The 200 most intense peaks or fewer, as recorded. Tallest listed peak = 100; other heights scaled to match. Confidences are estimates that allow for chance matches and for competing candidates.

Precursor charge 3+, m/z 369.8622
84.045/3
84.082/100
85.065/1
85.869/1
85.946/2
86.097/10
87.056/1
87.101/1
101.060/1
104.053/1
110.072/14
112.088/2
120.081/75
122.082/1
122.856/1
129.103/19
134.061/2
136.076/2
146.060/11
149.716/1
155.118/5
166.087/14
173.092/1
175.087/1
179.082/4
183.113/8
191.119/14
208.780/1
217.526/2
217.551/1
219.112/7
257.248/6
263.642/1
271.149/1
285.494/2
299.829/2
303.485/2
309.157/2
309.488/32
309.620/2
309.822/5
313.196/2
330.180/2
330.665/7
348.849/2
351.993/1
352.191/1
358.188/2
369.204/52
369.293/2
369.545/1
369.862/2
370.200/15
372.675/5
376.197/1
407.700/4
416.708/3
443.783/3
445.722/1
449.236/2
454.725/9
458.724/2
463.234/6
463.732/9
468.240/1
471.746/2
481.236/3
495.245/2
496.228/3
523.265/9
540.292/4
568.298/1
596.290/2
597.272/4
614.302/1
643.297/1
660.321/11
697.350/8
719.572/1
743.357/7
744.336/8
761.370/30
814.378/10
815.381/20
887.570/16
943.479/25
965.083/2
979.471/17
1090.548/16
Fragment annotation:
* 84.082 = Imm-K-17
* 120.081 = Imm-F
* 761.370 = y6
* 979.471 = y8
* 166.087 = y1
* 110.072 = Imm-H
* 660.321 = y5
* 454.725 = y7^2
* 523.265 = y4
* 744.336 = y6-17
* 183.113 = b2-17
* 743.357 = y6-18
* 330.665 = y5^2
* 463.234 = b8-17^2
* 372.675 = y6-17^2
* 481.236 = y8-18^2
* 330.180 = b3-17
* 369.862 = p^3
* 495.245 = internal HRSN
* 471.746 = b8^2
* 112.088 = Imm-R-17
* 303.485 = y7^3
* 643.297 = y5-17
* 445.722 = y7-18^2
* 568.298 = b5-17
* 87.056 = Imm-N
Ranked matches:
#1 KAFTHRSNF	secure, 99%
PTMs: none; Elemental formula: C50H74N16O13; Calculated mass: 1106.5621 Da; Error: +2.4 ppm; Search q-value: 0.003; Protein: Zinc finger protein 264 (ZNF264, O43296); Protein positions: 294-302; Organism: Homo sapiens; Precursor neutral mass: 1106.565 Da; Stretches of unproven order: R6-N8

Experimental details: The sample derives from Homo sapiens. No protease step here; the peptides were measured undigested. These spectra were measured on orbitrap.